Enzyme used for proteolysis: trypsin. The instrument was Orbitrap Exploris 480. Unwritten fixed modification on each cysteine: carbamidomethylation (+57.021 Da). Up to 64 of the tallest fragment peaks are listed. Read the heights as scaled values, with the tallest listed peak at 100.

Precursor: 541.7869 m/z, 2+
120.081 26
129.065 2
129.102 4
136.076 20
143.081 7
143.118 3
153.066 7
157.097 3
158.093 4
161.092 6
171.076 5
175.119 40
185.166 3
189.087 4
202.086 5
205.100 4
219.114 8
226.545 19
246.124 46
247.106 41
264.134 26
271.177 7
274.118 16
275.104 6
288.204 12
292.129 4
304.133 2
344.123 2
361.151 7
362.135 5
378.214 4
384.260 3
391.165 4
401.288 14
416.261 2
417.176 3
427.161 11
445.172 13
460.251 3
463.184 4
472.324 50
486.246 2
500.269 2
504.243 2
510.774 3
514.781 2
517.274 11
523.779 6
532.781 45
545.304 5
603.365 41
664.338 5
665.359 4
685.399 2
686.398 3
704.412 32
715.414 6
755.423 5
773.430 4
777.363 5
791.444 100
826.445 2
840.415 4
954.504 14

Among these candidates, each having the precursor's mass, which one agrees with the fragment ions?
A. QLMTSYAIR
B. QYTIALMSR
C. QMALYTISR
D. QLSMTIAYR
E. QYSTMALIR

Choice E, QYSTMALIR.

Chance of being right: 0.99
Peak labels:
y7: 791.444
y4: 472.324
prec-H2O++: 532.781
y5: 603.365
y1: 175.119
y6: 704.412
a2: 264.134
Imm-Y: 136.076
b2-H2O: 274.118
y8: 954.504
y3: 401.288
y2: 288.204
b3-H2O: 361.151
y2-NH3: 271.177
int ST-CO: 161.092
b2-NH3: 275.104
int ST-H2O: 171.076
b3-NH3: 362.135
b7-H2O: 777.363
b4-NH3: 463.184
int STMA: 391.165
y7-H2O: 773.430
b2: 292.129
int ST: 189.087
y1-NH3: 158.093
y3-NH3: 384.260
y6-H2O: 686.398
int TMA: 304.133
Probably co-isolated: LKEEVIAQGIELQR (3+, m/z 542.65): y3 416.261, b4 500.269, y4 545.304, y6 715.414